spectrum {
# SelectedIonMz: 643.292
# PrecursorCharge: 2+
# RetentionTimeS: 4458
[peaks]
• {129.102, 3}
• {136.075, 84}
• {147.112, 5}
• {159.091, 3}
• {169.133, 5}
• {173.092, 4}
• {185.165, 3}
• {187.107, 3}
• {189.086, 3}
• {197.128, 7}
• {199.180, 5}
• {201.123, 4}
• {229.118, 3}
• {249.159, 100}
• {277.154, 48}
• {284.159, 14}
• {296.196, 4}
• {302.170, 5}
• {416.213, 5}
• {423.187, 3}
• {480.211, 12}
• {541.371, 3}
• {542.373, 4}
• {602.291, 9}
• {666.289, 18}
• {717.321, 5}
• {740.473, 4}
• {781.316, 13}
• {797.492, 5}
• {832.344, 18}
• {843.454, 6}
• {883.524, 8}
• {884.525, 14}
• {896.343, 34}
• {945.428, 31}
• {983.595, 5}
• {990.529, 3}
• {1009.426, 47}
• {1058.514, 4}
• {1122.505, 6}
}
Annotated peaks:
m/z 147.112: y1+
m/z 423.187: y3+
m/z 480.211: y4+
m/z 666.289: y5+
m/z 781.316: y6+
m/z 896.343: y7+
m/z 1009.426: y8+
m/z 1122.505: y9+
m/z 277.154: b2+
m/z 129.102: y1-H2O+
m/z 416.213: y4-CH4SO+
m/z 602.291: y5-CH4SO+
m/z 717.321: y6-CH4SO+
m/z 832.344: y7-CH4SO+
m/z 945.428: y8-CH4SO+
m/z 1058.514: y9-CH4SO+
m/z 249.159: a2+
m/z 201.123: int. ID-CO
m/z 229.118: int. ID
m/z 136.075: imm Y
m/z 159.091: imm W
Putative peptide: YLIDDWGM(+15.99)EK [99%]
Calculated mass: 1284.5696 Da
Cleavages seen: 8 of 9
Measured neutral mass: 1284.569 Da
Residues whose order the peaks leave open: M8-E9

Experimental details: The material is from Marchantia polymorpha. Conditions of this sample: run type: fraction series; material: thallus with rhizoids; pooled conditions: Tak-1, Tak-2, Mpfer-1, Mpmri-1; extract: strong cation exchange fractionation; fraction: SCX fraction 5. The peptides come from proteins digested with trypsin. MS2 spectra: HCD, acquired on Q Exactive Plus.